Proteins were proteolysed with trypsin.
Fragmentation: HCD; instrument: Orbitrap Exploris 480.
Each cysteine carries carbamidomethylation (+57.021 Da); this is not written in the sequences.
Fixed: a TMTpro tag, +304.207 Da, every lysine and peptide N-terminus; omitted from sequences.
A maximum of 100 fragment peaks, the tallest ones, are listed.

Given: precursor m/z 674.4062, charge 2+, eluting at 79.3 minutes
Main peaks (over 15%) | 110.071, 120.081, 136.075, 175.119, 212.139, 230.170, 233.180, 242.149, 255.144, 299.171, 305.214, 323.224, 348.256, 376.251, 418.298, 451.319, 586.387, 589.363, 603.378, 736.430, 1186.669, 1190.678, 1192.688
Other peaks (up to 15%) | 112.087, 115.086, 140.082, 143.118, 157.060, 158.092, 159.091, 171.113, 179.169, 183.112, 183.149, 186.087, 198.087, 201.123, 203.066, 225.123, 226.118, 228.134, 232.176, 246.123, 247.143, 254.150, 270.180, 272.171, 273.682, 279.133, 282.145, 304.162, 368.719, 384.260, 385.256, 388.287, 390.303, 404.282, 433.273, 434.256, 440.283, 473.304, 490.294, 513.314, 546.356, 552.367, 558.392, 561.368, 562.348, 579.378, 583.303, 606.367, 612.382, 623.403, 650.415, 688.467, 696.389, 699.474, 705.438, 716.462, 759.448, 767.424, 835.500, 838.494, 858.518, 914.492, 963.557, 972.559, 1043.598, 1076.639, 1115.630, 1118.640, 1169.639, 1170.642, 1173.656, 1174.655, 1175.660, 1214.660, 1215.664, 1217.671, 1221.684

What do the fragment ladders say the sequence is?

Charge 2+ and m/z 674.4062 put the neutral mass of the precursor at 1346.798 Da.

The y-ion series, read from the C-terminus, with a start of 19.018 (water plus a proton):
y1 175.119: +156.101 = R
y2 272.171: +97.052 = P
y3 385.256: +113.085 = L/I
y4 513.314: +128.058 = Q
y5 612.382: +99.068 = V
y6 759.448: +147.066 = F
y7 858.518: +99.070 = V
y8 972.559: +114.041 = N
Remainder from the last y ion to MH+: 375.25 = A with the terminal +304.21

b series from the N-terminal end, starting value H+ (1.007):
b1 376.251: +375.244 = A with the terminal +304.21
b2 490.294: +114.043 = N
b3 589.363: +99.069 = V
b4 736.430: +147.067 = F
b5 835.500: +99.070 = V
b6 963.557: +128.057 = Q
b7 1076.639: +113.082 = L/I
Delta mass, final b ion to full peptide (MH+ minus water): 253.16 = perhaps P + R (order unknown)

Sequence matched: ANVFVQLPR (theoretical mass 1346.800 Da). The masses do not tell L from I, so that choice is not read from the ladders.

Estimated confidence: 0.99
Ion assignments: 112.087 (imm R-NH3); 120.081 (imm F); 158.092 (y1-NH3); 175.119 (y1); 255.144 (y2-NH3); 272.171 (y2); 305.214 (tag ion); 348.256 (a1); 376.251 (b1); 385.256 (y3); 490.294 (b2); 513.314 (y4); 561.368 (a3); 589.363 (b3); 612.382 (y5); 736.430 (b4); 759.448 (y6); 835.500 (b5); 858.518 (y7); 963.557 (b6); 972.559 (y8); 1076.639 (b7)